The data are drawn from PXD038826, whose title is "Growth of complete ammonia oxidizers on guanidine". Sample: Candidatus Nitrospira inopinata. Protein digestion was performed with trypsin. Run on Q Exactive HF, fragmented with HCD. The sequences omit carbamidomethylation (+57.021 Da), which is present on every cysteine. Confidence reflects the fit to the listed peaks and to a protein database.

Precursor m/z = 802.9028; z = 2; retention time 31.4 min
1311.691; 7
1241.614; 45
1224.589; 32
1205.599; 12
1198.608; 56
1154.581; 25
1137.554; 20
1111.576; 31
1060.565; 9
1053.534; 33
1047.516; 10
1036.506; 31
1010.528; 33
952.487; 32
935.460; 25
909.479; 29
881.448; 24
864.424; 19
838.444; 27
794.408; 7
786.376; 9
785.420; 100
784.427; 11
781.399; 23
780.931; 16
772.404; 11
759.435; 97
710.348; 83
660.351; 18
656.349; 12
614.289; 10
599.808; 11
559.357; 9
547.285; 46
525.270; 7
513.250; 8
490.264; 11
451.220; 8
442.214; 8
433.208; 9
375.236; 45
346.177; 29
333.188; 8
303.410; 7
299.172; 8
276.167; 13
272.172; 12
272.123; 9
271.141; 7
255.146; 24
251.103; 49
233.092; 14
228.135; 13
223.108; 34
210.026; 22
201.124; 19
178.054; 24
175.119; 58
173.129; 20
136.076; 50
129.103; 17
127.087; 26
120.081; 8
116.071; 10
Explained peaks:
175.119 y1
276.167 y2
375.236 y3
490.264 y4
547.285 y5
710.348 y6
881.448 y7
952.487 y8
1053.534 y9
1154.581 y10
1241.614 y11
251.103 b2
451.220 b4
864.424 y7-NH3
935.460 y8-NH3
1036.506 y9-NH3
1137.554 y10-NH3
1224.589 y11-NH3
233.092 b2-H2O
346.177 b3-H2O
433.208 b4-H2O
223.108 a2
173.129 internal-SI-CO
201.124 internal-SI
272.123 internal-GDV
136.076 imm Y
Leading candidate: YSISTTAK[Carbamyl]YGDVTR - highly likely, 90%
Modifications: carbamylation on K8
Monoisotopic mass: 1603.7842 Da
Precursor mass error: +4.3 ppm
Intensity explained: 51%
Bond coverage: 12 of 13
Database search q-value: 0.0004
Protein: Ketol-acid reductoisomerase (NADP(+)) (ilvC, A0A0S4KL46)
Location: 247-260
Organism: Candidatus Nitrospira
Observed mass: 1603.791 Da
Order not shown by the fragments: Y1-S2